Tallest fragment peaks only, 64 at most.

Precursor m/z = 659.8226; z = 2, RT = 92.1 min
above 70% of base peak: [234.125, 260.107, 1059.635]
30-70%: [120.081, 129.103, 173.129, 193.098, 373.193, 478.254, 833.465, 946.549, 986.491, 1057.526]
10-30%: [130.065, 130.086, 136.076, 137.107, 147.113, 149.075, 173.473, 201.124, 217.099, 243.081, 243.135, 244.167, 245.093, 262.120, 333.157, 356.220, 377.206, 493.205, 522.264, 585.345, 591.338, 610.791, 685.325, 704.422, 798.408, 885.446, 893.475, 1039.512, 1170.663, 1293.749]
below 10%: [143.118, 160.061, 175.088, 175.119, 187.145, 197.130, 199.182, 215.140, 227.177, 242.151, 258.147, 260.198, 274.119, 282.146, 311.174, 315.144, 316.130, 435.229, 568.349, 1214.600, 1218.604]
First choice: NFATSLYS[+27.9949]M[+15.9949]IK
Estimated probability: 90%
Modifications: formylation on S8 and oxidation on M9
Chemical formula: C59H91N13O19S
Monoisotopic mass: 1317.6275 Da
Error: +2.4 ppm
Explained intensity: 36%
Bonds covered: 8 of 10
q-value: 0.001
Neutral mass: 1317.631 Da
Fragment assignments:
120.08  Imm-F
129.10  y1-H2O
130.09  y1-NH3
136.08  Imm-Y
147.11  y1
234.13  a2
245.09  b2-NH3
260.20  y2
262.12  b2
315.14  b3-H2O
316.13  b3-NH3
333.16  b3
522.26  y4
685.33  y5
798.41  y6
885.45  y7
986.49  y8
1039.51  y9-H2O
1057.53  y9

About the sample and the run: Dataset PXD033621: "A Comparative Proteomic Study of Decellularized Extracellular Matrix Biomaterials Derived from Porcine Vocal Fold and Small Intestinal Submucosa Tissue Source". Species: Sus scrofa. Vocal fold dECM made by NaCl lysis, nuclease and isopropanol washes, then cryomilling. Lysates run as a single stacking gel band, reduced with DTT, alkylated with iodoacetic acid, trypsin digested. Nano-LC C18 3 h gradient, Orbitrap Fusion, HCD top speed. The sample: material: vocal fold; treatment: decellularized. Peptides were produced with trypsin as the protease. The experiment used Orbitrap Fusion as its mass spectrometer.